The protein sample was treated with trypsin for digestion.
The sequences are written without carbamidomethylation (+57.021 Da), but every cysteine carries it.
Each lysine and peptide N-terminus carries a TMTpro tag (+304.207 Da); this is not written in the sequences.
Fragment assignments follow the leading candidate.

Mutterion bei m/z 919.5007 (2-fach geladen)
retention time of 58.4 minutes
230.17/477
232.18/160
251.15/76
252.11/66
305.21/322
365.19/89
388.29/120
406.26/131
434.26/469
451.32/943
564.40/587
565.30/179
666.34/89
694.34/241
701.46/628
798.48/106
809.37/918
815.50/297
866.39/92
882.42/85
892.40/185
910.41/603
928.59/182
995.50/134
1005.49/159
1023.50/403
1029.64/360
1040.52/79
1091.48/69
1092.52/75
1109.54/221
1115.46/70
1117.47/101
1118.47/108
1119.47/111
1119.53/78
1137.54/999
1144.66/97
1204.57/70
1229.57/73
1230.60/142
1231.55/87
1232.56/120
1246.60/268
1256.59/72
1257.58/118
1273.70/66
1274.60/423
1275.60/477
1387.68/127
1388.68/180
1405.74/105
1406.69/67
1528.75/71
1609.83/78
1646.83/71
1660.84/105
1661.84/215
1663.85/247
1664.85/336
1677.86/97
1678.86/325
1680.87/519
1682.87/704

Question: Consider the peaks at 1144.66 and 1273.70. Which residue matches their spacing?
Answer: Gap: 129.04 | Match: glutamate (E) | Residue mass: 129.04

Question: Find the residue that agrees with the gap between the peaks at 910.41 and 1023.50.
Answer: That is a gap of 113.09, so it matches leucine or isoleucine (L/I) (residue mass 113.08).

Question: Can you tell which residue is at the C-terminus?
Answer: Lysine, K.

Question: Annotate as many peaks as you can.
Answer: y1+ (451.32), y2+ (564.40), y3+ (701.46), y4+ (815.50), y5+ (928.59), y6+ (1029.64), y7+ (1144.66), y8+ (1273.70), b1+ (434.26), b2+ (565.30), b3+ (694.34), b4+ (809.37), b5+ (910.41), b6+ (1023.50), b7+ (1137.54), b8+ (1274.60), b9+ (1387.68), y4-NH3+ (798.48), b5-H2O+ (892.40), b6-H2O+ (1005.49), b7-H2O+ (1119.53), b8-H2O+ (1256.59), b8-NH3+ (1257.58), a1+ (406.26), a3+ (666.34), a5+ (882.42), a6+ (995.50), a7+ (1109.54), a8+ (1246.60), HL internal (251.15), NH internal (252.11), LNH internal (365.19), tag ion (305.21), b8+ 13C (1275.60), b9+ 13C (1388.68)

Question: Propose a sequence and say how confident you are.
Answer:
  EMEDTLNHLK (prob. 99%)

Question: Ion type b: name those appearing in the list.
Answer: b1, b2, b3, b4, b5, b6, b7, b8 and b9.

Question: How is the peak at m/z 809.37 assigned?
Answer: Peak at m/z 809.37, assigned b4+: the first 4 residues (EMED), charge 1+.

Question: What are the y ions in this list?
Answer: y1, y2, y3, y4, y5, y6, y7 and y8.